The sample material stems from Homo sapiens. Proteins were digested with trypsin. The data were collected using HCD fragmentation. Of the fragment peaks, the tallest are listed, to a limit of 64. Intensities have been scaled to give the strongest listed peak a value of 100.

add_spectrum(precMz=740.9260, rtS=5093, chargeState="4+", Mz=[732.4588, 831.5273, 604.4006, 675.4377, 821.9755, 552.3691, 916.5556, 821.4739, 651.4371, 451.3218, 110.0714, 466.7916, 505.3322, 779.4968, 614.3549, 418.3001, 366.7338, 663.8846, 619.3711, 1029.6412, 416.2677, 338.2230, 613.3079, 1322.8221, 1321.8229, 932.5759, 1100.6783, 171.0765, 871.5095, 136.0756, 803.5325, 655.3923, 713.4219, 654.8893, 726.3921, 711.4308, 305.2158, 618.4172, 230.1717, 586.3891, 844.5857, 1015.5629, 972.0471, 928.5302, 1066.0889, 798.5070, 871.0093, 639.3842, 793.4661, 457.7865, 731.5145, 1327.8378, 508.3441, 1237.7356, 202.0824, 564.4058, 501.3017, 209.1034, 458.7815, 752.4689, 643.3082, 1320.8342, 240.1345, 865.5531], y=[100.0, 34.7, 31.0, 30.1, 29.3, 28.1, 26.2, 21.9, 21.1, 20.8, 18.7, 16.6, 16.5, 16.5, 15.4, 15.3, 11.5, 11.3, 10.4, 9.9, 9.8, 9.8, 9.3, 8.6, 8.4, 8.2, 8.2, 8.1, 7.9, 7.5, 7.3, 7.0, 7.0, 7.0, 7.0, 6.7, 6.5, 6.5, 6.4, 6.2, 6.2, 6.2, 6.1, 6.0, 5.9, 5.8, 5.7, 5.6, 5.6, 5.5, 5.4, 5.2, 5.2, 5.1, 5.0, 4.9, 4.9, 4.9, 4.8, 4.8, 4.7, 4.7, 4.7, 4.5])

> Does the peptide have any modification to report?
Modified: yes (a TMTpro tag on the N-terminus and a TMTpro tag on K23).

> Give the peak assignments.
y1 +K(+304.21) = 451.3218, y2 +T = 552.3691, y3 +V = 651.4371, y4 +Q = 779.4968, y5 +H = 916.5556, y5^2 = 458.7815, y6 +I = 1029.6412, y7 +A = 1100.6783, y8 +H = 1237.7356, y8^2 = 619.3711, y9^2 +A = 654.8893, y10^2 +L = 711.4308, y12^2 +GY = 821.4739, y13^2 +V = 871.0093, b1 +(+304.21)-I = 418.3001, b2 +S = 505.3322, b3 +V = 604.4006, b4 +A = 675.4377, b5 +G = 732.4588, b6 +V = 831.5273, b7 +T = 932.5759, b3-18 = 586.3891, a6 = 803.5325, internal-SN = 202.0824, internal-AH = 209.1034, H immonium = 110.0714, Y immonium = 136.0756, tag ion = 305.2158, y9^2 iso1 = 655.3923, y12^2 iso1 = 821.9755, y13^2 iso1 = 871.5095

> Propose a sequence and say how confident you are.
#1 (+304.21)-ISVAGVTSSNVGYLAHAIHQVTK(+304.21)	almost certain

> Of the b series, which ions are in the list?
b1, b2, b3, b4, b5, b6 and b7.

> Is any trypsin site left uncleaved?
None.

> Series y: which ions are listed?
y1, y2, y3, y4, y5, y6, y7, y8, y9, y10, y12 and y13.

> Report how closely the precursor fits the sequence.
Taking 740.9258 as the calculated m/z, the error equals +0.3 ppm.